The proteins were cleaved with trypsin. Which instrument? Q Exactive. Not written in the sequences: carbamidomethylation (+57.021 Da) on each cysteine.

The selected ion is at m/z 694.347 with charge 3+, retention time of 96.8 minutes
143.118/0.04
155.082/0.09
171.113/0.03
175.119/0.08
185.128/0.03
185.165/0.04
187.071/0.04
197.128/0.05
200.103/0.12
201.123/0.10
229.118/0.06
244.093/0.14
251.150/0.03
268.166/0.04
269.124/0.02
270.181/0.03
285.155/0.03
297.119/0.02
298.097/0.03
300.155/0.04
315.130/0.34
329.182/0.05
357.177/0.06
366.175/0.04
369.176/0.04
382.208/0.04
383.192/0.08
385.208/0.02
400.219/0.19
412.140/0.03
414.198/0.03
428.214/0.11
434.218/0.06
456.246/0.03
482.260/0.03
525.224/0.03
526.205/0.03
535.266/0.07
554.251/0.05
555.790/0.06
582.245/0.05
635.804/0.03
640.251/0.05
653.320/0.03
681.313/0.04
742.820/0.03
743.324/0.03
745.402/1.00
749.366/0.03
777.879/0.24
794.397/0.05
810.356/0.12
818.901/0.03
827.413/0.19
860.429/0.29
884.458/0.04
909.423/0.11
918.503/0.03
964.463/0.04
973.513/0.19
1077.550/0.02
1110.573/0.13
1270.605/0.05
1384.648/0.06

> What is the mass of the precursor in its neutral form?
2080.019 Da. Working: subtract the proton mass 1.00728 from the m/z, then multiply by 3.

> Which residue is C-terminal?
Arginine, R.

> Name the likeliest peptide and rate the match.
AGADIVGINCHLDPLTCVR 0.99

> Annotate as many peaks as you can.
143.118 internal GI-CO; 171.113 internal GI; 175.119 y1; 187.071 internal AD; 200.103 b3; 201.123 internal DI-CO; 229.118 internal DI; 244.093 internal GAD; 251.150 internal HL; 270.181 internal IVG; 285.155 internal GIN; 297.119 b4-H2O; 298.097 internal CH; 300.155 internal ADI; 315.130 b4; 357.177 internal GADI; 366.175 internal HLD; 385.208 internal DIVG; 400.219 a5; 412.140 internal NCH; 428.214 b5; 434.218 y3; 525.224 internal INCH; 526.205 internal CHLD; 535.266 y4; 555.790 y9++; 635.804 y10++; 745.402 y6; 749.366 y12++; 777.879 y13++; 794.397 b9-NH3; 818.901 y14-NH3++; 827.413 y14++; 860.429 y7; 973.513 y8; 1110.573 y9; 1270.605 y10; 1384.648 y11